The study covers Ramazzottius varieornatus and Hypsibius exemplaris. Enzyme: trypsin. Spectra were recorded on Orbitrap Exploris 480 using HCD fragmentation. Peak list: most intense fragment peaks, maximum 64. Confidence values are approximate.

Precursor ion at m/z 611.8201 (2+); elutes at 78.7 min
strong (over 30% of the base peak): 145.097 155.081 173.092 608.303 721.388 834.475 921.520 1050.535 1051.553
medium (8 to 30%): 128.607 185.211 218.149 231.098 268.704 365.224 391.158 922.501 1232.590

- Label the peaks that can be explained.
  y2 +AK 218.149 | y3 +F 365.224 | y5 +NE 608.303 | y6 +I 721.388 | y7 +L 834.475 | y8 +S 921.520 | y9 +E 1050.535 | b2 +AT 173.092 | b2-H2O 155.081 | a2 145.097 | TE internal 231.098

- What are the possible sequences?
  ATESLINEFAK
Reliability: secure, 99%
Alternative assignments: none in contention

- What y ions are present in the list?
  y2, y3, y5, y6, y7, y8 and y9.

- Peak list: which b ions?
  b2.